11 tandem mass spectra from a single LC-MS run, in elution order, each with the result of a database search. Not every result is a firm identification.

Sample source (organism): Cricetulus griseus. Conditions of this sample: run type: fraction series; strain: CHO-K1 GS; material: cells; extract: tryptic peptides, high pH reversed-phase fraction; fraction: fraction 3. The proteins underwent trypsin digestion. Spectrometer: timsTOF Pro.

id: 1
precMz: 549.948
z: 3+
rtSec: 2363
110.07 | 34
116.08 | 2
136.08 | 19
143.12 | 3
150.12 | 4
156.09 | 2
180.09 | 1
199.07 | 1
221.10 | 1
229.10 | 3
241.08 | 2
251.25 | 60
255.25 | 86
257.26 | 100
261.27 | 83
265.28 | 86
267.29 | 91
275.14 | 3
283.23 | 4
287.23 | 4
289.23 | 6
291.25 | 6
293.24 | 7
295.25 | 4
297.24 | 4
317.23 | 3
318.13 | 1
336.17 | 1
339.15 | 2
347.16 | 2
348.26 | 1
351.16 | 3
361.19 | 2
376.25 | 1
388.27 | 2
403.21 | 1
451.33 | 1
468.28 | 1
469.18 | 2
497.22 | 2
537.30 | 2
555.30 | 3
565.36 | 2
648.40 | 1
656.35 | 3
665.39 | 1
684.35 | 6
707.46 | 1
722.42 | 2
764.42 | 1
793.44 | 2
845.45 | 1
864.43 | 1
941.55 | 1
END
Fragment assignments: 110.07 (imm(H)), 136.08 (imm(Y)), 468.28 (b1), 537.30 (b2-H2O), 555.30 (b2), 565.36 (y2), 648.40 (y3-CH4SO), 656.35 (a3), 684.35 (b3)
Putative peptide: [TMTpro]-YSEHDM[Oxidation]NK[TMTpro] (confidence 0.90)
Molecular formula: C58[13C]14H112N14[15N]4O23S | Calculated mass: 1646.8220 Da | Share of listed intensity explained: 10% | Bond coverage: 4 of 7 | Measured neutral mass: 1646.822 Da

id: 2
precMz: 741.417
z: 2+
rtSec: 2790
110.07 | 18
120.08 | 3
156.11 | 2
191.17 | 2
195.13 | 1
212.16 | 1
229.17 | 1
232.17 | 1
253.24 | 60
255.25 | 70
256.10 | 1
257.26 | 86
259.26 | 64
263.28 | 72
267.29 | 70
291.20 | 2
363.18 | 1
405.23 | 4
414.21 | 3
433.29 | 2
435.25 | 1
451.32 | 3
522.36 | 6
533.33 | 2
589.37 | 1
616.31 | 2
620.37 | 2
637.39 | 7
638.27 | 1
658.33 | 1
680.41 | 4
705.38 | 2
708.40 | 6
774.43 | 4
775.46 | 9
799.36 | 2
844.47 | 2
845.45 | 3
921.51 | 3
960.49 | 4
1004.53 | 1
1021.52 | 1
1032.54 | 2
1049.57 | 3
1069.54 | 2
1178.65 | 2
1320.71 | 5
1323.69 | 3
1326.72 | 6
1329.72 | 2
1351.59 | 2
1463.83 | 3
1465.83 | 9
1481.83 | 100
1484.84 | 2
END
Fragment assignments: 110.07 (imm(H)), 120.08 (imm(F)), 451.32 (y1), 522.36 (y2), 533.33 (a2), 637.39 (y3), 680.41 (a3), 708.40 (b3), 774.43 (y4), 845.45 (b4), 921.51 (y5), 960.49 (b5), 1032.54 (y6-NH3), 1049.57 (y6), 1481.83 (parent)
Putative peptide: [TMTpro]-QQFHDAK[TMTpro] (confidence 0.90)
Molecular formula: C54[13C]14H106N14[15N]4O18 | Calculated mass: 1480.8284 Da | Share of listed intensity explained: 25% | Bond coverage: 6 of 6 | Measured neutral mass: 1480.819 Da

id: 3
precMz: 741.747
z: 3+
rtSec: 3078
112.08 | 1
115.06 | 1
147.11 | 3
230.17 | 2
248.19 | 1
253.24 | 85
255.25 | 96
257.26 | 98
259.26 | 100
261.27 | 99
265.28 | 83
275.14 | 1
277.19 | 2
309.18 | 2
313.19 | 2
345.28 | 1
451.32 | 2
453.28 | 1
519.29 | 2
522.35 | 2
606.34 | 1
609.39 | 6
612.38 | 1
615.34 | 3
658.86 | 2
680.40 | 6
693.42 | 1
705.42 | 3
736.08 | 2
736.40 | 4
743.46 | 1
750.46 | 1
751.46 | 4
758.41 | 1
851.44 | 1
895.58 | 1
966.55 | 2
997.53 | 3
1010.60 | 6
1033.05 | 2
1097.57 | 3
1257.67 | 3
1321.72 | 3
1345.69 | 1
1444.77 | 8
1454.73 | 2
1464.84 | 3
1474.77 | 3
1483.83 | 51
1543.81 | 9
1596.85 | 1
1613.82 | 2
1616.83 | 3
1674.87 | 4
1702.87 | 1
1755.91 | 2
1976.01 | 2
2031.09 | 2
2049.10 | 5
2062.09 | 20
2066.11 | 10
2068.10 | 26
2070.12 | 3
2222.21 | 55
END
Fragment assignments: 451.32 (y1), 522.35 (y2), 609.39 (y3), 736.08 (parent-NH3(3+)), 736.40 (parent-NH3(3+)+i), 751.46 (y5), 851.44 (b11(2+)), 895.58 (b3), 966.55 (y7), 1010.60 (b4), 1257.67 (b6), 1454.73 (b8-H2O), 1543.81 (b9)
Putative peptide: [TMTpro]-SK[TMTpro]ADSC[Carbamidomethyl]SQAASAK[TMTpro] (confidence 0.90)
Molecular formula: C74[13C]21H162N20[15N]6O31S | Calculated mass: 2222.2147 Da | Share of listed intensity explained: 5% | Bond coverage: 8 of 12 | Measured neutral mass: 2222.219 Da

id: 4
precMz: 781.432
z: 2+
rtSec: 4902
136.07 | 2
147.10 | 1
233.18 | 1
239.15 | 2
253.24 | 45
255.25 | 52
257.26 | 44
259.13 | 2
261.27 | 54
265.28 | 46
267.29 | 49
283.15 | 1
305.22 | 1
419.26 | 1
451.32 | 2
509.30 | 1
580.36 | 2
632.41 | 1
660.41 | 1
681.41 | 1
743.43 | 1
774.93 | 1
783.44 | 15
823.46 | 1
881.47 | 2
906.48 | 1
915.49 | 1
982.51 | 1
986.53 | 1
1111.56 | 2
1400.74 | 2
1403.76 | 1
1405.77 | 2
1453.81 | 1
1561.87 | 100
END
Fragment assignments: 451.32 (y1), 509.30 (b2), 580.36 (y2), 681.41 (y3), 881.47 (b6), 982.51 (b7), 1111.56 (b8), 1561.87 (parent)
Putative peptide: [TMTpro]-GFGSEVTEK[TMTpro] (confidence 0.90)
Molecular formula: C57[13C]14H114N12[15N]4O22 | Calculated mass: 1560.8645 Da | Share of listed intensity explained: 25% | Bond coverage: 4 of 8 | Measured neutral mass: 1560.849 Da

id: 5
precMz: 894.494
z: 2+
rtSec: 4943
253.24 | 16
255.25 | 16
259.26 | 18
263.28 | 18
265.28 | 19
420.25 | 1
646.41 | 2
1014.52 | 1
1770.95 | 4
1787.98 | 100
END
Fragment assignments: 646.41 (b3), 1014.52 (y6), 1787.98 (parent)
Putative peptide: [TMTpro]-DILQSC[Carbamidomethyl]QTSK[TMTpro] (confidence 0.60)
Measured neutral mass: 1786.973 Da

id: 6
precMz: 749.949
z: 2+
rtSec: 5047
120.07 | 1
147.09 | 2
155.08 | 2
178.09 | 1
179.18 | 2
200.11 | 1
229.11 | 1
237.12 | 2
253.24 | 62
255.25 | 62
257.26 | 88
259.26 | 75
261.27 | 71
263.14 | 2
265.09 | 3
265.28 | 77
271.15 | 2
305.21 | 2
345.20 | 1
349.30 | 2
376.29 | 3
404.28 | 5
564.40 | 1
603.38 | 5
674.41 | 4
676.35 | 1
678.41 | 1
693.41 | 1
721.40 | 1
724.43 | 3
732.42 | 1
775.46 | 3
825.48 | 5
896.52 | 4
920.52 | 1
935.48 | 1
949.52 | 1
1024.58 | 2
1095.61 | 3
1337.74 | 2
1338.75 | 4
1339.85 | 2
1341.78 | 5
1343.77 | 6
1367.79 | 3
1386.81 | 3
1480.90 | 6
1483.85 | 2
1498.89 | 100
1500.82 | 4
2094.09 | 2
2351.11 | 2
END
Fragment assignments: 305.21 (whole tag), 376.29 (a1), 404.28 (b1), 564.40 (y2), 603.38 (b3), 674.41 (b4), 724.43 (y3), 775.46 (b5), 825.48 (y4), 896.52 (y5), 935.48 (b6), 1024.58 (y6), 1095.61 (y7), 1367.79 (b7), 1498.89 (parent)
Putative peptide: [TMTpro]-VAQATC[Carbamidomethyl]K[TMTpro]L (confidence 0.90)
Molecular formula: C53[13C]14H117N13[15N]4O18S | Calculated mass: 1497.8834 Da | Share of listed intensity explained: 22% | Bond coverage: 7 of 7 | Measured neutral mass: 1497.883 Da

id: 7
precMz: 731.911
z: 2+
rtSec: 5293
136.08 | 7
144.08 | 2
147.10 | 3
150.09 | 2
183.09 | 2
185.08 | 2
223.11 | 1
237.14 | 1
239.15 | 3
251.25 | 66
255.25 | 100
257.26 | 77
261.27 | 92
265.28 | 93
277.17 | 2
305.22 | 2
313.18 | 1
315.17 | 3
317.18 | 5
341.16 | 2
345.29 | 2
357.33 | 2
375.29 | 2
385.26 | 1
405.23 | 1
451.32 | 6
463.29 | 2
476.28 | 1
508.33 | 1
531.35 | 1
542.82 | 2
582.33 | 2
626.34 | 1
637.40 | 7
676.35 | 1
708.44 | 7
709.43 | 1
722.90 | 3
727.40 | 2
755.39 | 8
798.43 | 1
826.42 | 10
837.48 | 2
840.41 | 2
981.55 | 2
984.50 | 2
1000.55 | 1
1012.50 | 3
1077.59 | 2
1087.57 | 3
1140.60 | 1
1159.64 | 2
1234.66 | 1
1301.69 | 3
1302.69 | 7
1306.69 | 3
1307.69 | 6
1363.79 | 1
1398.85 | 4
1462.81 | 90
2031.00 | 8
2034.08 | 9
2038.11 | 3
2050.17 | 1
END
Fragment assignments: 136.08 (imm(Y)), 451.32 (y1), 463.29 (b2), 626.34 (b3), 637.40 (y2), 708.44 (y3), 722.90 (parent-H2O(2+)), 727.40 (a4), 755.39 (b4), 798.43 (a5), 826.42 (b5), 837.48 (y4), 984.50 (a6), 1000.55 (y5), 1012.50 (b6), 1087.57 (y6), 1462.81 (parent)
Putative peptide: [TMTpro]-ASYEAWK[TMTpro] (confidence 0.90)
Molecular formula: C56[13C]14H105N11[15N]4O18 | Calculated mass: 1461.8113 Da | Share of listed intensity explained: 23% | Bond coverage: 6 of 6 | Measured neutral mass: 1461.807 Da

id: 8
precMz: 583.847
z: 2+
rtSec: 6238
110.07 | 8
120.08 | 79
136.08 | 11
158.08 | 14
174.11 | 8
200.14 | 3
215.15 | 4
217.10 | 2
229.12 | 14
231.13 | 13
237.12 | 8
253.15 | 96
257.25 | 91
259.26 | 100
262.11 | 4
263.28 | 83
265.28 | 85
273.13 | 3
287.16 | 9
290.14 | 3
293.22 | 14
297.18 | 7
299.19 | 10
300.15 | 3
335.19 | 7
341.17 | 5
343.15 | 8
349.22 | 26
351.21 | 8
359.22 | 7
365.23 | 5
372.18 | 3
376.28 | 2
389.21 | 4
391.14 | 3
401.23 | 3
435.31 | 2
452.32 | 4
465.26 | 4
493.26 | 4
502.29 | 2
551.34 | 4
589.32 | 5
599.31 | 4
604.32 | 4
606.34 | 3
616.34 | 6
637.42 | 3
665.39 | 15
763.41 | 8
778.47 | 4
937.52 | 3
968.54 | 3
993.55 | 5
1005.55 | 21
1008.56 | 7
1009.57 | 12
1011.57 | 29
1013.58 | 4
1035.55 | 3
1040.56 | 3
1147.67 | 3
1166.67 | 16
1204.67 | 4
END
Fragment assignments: 120.08 (imm(F)), 290.14 (y2), 372.18 (y3-NH3), 389.21 (y3), 502.29 (y4), 599.31 (y5-NH3), 616.34 (y5), 665.39 (b3), 763.41 (y6), 778.47 (b4), 1166.67 (parent)
Putative peptide: [TMTpro]-VFNIVDR (confidence 0.90)
Molecular formula: C47[13C]7H88N12[15N]2O14 | Calculated mass: 1165.6780 Da | Share of listed intensity explained: 15% | Bond coverage: 5 of 6 | Measured neutral mass: 1165.679 Da

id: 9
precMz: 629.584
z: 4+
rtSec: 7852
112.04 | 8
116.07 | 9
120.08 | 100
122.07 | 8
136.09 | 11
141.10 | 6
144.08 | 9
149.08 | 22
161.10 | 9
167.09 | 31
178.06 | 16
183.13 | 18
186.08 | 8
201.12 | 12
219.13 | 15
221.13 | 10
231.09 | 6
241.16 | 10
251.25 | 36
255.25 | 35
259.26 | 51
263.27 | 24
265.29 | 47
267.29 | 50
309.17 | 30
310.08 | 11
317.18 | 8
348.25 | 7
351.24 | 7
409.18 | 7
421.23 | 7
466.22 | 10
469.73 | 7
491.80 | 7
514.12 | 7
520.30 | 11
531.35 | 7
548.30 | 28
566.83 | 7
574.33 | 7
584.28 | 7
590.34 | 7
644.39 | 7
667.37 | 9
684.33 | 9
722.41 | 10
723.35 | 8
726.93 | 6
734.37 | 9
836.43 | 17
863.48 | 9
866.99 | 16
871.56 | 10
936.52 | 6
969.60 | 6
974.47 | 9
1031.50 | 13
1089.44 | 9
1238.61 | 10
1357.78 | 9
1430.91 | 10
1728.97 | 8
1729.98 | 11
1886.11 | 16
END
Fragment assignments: 120.08 (imm(F)), 520.30 (a2), 548.30 (b2), 584.28 (y10(2+)), 667.37 (a3), 836.43 (y7), 1238.61 (y11)
Putative peptide: [TMTpro]-DQFLDILQAHGHDVNSFVR (confidence 0.60)
Measured neutral mass: 2514.307 Da

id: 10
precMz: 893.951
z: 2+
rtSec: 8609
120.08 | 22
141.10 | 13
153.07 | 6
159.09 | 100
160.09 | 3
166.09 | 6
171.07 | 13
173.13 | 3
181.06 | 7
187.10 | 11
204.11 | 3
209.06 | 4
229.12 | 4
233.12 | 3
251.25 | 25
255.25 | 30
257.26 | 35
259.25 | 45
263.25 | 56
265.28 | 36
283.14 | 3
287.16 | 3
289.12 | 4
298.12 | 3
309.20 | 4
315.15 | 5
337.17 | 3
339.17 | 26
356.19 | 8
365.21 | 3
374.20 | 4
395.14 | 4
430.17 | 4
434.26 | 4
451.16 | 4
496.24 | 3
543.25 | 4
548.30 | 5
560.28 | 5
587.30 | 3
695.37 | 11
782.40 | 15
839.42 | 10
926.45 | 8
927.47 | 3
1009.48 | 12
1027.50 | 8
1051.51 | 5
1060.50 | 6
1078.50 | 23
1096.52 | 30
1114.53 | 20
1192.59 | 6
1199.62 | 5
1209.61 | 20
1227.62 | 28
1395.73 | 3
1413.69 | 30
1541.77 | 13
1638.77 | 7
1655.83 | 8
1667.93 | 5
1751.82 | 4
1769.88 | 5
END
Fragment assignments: 120.08 (imm(F)), 159.09 (imm(W)), 229.12 (y2-NH3), 315.15 (int WQ), 356.19 (y3-H2O), 374.20 (y3), 434.26 (b1), 543.25 (y4-NH3), 548.30 (b2), 560.28 (y4), 695.37 (b3), 782.40 (b4), 839.42 (b5), 926.45 (b6), 1009.48 (b7-H2O), 1027.50 (b7), 1096.52 (b8-H2O), 1114.53 (b8), 1199.62 (a9), 1209.61 (b9-H2O), 1227.62 (b9), 1413.69 (b10), 1541.77 (b11), 1638.77 (b12-NH3)
Putative peptide: [TMTpro]-ENFSGSTSLWQNI (confidence 0.99)
Molecular formula: C73[13C]7H120N18[15N]2O26 | Calculated mass: 1785.8858 Da | Share of listed intensity explained: 47% | Bond coverage: 11 of 12 | Measured neutral mass: 1785.887 Da

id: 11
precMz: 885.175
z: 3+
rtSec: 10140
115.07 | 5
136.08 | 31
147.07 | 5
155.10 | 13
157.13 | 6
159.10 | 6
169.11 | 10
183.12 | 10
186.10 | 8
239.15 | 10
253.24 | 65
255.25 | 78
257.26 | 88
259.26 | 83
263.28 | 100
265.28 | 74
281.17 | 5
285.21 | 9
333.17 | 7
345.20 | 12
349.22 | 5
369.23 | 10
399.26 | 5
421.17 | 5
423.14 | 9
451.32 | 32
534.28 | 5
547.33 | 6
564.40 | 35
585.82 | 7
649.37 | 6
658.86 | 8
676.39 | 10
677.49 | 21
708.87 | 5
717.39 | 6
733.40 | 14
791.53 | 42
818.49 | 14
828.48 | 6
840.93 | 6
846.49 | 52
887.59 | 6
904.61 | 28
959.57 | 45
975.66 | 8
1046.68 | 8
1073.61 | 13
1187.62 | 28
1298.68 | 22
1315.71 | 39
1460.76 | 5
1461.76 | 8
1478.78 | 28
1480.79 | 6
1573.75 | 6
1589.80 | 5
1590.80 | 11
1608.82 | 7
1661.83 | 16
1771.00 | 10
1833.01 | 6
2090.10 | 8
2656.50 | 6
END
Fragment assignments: 136.08 (imm(Y)), 421.17 (int QYE), 451.32 (y1), 564.40 (y2), 676.39 (b3), 677.49 (y3), 733.40 (b4), 791.53 (y4), 818.49 (a5), 828.48 (b5-H2O), 846.49 (b5), 887.59 (y5-NH3), 904.61 (y5), 959.57 (b6), 975.66 (y6), 1046.68 (y7), 1073.61 (b7), 1298.68 (b9-NH3), 1315.71 (b9), 1460.76 (b10-H2O), 1461.76 (b10-NH3), 1478.78 (b10), 1589.80 (b11-H2O), 1590.80 (b11-NH3), 1661.83 (b12-NH3), 2090.10 (b16)
Putative peptide: [TMTpro]-LEEGLLNNQYEAALNLLK[TMTpro] (confidence 0.99)
Molecular formula: C107[13C]14H199N25[15N]4O36 | Calculated mass: 2652.4984 Da | Share of listed intensity explained: 41% | Bond coverage: 14 of 17 | Measured neutral mass: 2652.503 Da